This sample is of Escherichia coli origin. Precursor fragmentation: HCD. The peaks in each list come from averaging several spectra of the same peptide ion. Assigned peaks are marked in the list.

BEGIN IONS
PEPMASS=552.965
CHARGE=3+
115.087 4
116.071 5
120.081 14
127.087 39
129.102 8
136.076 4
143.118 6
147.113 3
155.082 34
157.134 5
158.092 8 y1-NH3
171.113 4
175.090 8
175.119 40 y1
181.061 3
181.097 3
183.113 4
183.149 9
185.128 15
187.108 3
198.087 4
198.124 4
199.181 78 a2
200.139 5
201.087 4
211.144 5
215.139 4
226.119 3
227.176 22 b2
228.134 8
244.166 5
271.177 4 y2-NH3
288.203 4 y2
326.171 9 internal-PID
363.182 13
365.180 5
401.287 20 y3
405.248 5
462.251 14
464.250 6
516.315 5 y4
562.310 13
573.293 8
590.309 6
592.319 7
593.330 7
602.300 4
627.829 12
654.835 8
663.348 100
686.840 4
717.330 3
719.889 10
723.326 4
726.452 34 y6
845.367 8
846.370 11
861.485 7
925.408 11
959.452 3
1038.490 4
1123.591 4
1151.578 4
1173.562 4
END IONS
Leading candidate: LIAMAENM[Carbamidomethyl]PIDILR
How sure: low
Next best: LIAM[Carbamidomethyl]AENMPIDILR - very low
The peaks do not settle the modification site.